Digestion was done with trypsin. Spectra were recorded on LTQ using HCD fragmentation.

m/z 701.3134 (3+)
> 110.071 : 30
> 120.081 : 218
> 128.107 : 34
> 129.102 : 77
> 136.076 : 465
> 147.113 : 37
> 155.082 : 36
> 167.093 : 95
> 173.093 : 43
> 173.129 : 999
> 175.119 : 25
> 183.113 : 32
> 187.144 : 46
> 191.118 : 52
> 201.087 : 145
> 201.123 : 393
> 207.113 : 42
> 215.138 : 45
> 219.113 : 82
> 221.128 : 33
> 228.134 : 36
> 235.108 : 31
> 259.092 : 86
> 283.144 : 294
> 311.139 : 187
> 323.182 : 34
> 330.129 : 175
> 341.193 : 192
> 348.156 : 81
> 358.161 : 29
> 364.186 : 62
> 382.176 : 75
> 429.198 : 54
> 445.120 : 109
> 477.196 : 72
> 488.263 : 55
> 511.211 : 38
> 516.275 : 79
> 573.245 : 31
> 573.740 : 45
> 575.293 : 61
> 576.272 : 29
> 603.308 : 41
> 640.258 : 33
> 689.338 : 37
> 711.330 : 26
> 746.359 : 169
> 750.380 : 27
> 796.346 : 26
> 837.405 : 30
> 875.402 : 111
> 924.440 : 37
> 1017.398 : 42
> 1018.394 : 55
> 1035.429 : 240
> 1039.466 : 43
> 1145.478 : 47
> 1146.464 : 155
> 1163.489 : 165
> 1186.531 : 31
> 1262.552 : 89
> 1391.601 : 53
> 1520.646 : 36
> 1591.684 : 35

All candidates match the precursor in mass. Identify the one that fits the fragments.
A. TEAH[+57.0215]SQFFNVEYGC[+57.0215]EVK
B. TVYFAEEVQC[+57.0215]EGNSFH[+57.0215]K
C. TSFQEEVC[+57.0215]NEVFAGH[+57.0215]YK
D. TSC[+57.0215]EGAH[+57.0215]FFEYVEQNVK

Select B (TVYFAEEVQC[+57.0215]EGNSFH[+57.0215]K). Matched b and y ions stand at 1 for A, 17 for B, 1 for C and 1 for D.

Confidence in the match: probable, 90%
Peaks accounted for:
mz,ion
173.13,a2
136.08,immonium Y
201.12,b2
283.14,int. YF-CO
1035.43,y8
120.08,immonium F
341.19,y2
311.14,int. YF
330.13,int. AEE
746.36,y6
1163.49,y9
1146.46,y9-NH3
201.09,int. AE
875.40,y7
1262.55,y10
259.09,int. EE
219.11,int. FA
348.16,int. FAE
129.10,y1-H2O
382.18,int. YFA
477.20,int. FAEE
364.19,b3
575.29,y4
488.26,y3
429.20,y7-H2O++
1391.60,y11
191.12,int. FA-CO
1145.48,y9-H2O
573.74,y9-NH3++
173.09,int. AE-CO
207.11,int. SF-CO
689.34,y5
147.11,y1
228.13,int. VQ
1520.65,y12
1591.68,y13
323.18,y2-H2O
183.11,b2-H2O
235.11,int. SF
573.25,y9-H2O++
110.07,immonium H
358.16,int. EEV
796.35,y13++
711.33,b6